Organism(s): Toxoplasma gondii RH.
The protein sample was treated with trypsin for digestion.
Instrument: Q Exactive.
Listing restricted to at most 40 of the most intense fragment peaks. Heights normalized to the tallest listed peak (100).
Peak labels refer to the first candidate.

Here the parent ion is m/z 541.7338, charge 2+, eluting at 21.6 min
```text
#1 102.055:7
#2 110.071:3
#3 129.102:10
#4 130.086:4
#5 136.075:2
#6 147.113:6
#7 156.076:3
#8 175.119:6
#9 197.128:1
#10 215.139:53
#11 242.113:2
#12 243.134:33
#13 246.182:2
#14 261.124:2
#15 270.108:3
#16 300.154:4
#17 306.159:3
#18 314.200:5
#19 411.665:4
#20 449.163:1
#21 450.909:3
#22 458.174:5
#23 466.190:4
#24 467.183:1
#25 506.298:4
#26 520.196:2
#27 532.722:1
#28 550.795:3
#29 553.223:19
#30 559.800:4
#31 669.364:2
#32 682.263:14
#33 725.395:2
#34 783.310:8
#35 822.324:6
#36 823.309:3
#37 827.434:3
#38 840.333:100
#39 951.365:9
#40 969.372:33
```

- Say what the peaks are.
  E immonium at 102.06, y(1) at 175.12, a(2) at 215.14, b(2) at 243.13, b(3) at 300.15, y(2) at 306.16, y(7)-18^2+ at 411.67, y(3)-17 at 449.16, y(3) at 466.19, precursor-18^2+ at 532.72, y(4) at 553.22, y(5) at 682.26, y(6) at 783.31, y(7)-18 at 822.32, y(7)-17 at 823.31, y(7) at 840.33, y(8)-18 at 951.37, y(8) at 969.37

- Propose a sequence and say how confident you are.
  IEGTESC[Carbamidomethyl]MR (0.99)

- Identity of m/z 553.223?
  The ion y(4) accounts for m/z 553.223: the last 4 residues (SCMR), charge 1+.

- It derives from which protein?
  lipoate--protein ligase (BN1205_019270, V4ZW02), residues 354 to 362.

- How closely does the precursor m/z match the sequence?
  Referenced to the computed m/z of 541.7339, the error is -0.2 ppm.